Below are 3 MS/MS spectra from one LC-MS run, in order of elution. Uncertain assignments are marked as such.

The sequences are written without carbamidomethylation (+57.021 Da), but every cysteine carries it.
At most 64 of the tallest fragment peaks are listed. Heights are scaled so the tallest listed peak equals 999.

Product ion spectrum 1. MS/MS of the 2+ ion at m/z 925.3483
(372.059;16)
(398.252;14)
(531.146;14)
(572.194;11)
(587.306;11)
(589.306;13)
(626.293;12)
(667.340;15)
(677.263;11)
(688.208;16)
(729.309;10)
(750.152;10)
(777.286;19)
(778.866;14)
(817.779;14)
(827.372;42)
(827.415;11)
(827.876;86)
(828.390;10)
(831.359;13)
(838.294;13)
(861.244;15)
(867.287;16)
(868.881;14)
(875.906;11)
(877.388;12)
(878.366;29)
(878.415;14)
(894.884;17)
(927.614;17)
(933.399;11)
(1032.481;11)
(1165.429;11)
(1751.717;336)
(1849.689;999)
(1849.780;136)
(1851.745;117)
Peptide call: none found

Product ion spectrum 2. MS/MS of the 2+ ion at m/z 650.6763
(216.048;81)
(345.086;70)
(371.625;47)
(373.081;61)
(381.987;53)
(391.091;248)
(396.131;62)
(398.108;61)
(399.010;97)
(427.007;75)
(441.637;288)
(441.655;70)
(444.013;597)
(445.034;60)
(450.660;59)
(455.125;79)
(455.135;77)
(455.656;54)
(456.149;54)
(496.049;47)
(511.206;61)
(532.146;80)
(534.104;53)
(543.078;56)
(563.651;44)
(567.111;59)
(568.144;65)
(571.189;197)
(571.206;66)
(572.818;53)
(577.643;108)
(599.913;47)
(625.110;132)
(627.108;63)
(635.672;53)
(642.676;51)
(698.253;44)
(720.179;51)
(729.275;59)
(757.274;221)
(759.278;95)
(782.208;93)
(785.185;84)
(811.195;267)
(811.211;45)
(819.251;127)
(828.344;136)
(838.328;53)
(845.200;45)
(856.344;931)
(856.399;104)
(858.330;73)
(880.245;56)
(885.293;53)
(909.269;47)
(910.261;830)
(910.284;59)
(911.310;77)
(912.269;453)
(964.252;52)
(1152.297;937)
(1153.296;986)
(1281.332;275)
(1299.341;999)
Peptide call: not identified

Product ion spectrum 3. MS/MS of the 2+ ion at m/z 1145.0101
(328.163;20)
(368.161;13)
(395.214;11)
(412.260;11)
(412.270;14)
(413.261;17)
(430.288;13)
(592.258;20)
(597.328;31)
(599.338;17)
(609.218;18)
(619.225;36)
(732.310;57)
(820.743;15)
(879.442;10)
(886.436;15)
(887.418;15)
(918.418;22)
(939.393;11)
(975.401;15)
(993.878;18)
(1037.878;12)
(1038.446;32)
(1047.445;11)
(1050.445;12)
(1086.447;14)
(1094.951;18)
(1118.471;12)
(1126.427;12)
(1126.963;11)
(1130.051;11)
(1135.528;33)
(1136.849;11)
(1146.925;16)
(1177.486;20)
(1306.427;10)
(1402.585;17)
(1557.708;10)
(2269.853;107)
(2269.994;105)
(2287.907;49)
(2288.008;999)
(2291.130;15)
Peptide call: not identified

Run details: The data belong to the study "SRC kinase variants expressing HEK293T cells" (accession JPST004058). Sample species: Homo sapiens. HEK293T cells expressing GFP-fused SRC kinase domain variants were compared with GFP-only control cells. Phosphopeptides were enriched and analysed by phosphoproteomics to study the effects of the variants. Sample conditions: strain: HEK293T; material: cell lysate; extract: TiO2 phosphopeptide enrichment. Proteins were subjected to digestion with trypsin.